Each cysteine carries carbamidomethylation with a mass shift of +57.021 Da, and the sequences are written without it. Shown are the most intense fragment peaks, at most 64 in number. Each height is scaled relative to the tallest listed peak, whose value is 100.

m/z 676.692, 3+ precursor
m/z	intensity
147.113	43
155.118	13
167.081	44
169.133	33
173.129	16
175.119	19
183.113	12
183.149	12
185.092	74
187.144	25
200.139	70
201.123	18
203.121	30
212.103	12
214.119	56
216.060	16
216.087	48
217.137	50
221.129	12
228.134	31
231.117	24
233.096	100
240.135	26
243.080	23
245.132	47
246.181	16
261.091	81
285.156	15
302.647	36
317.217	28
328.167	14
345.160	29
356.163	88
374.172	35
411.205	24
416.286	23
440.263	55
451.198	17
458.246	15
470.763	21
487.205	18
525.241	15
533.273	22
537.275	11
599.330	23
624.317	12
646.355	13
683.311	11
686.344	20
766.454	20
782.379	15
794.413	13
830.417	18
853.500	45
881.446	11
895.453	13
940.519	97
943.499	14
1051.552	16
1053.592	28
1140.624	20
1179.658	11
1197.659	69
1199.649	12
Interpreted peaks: 147.113 y1, 173.129 internal-SL-CO, 183.113 internal-SL-H2O, 200.139 internal-NI-CO, 201.123 internal-SL, 203.121 internal-MV-CO, 214.119 internal-VN, 217.137 internal-ML-CO, 228.134 internal-NI, 231.117 internal-MV, 233.096 a2, 243.080 b2-H2O, 245.132 internal-ML, 246.181 y2, 261.091 b2, 285.156 internal-NIG, 317.217 y3, 345.160 internal-MVN, 356.163 b3-H2O, 374.172 b3, 416.286 y4, 470.763 y10++, 487.205 b4-H2O, 599.330 y13++, 766.454 y8, 853.500 y9, 940.519 y10, 1053.592 y11, 1140.624 y12, 1179.658 y13-H2O, 1197.659 y13
Proposed sequence: EMLMVNIGSLSSGGHVVAVK
Probability: 99%
Molecular formula: C87H150N24O27S2
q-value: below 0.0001
Protein: protein-synthesizing GTPase (EmuJ_000490900, A0A068XYW2)
Residues: 395-414
Organism: Echinococcus multilocularis
Residues whose order the peaks leave open: E1-M2, M4-I7, G13-V16

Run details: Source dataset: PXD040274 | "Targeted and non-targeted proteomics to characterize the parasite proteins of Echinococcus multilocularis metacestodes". Species sampled: Echinococcus multilocularis. The study characterises the proteome of in vitro grown Echinococcus multilocularis metacestodes, comparing vesicle tissue, vesicle fluid and conditioned culture medium, plus vesicle fluid from infected mice, and uses targeted proteomics to follow uptake of HA-tagged antigen B subunits. The sample: material: metacestode vesicle tissue; method: nanoLC C18, Q Exactive, data-dependent label-free. The proteins underwent trypsin digestion. Precursors were fragmented using HCD.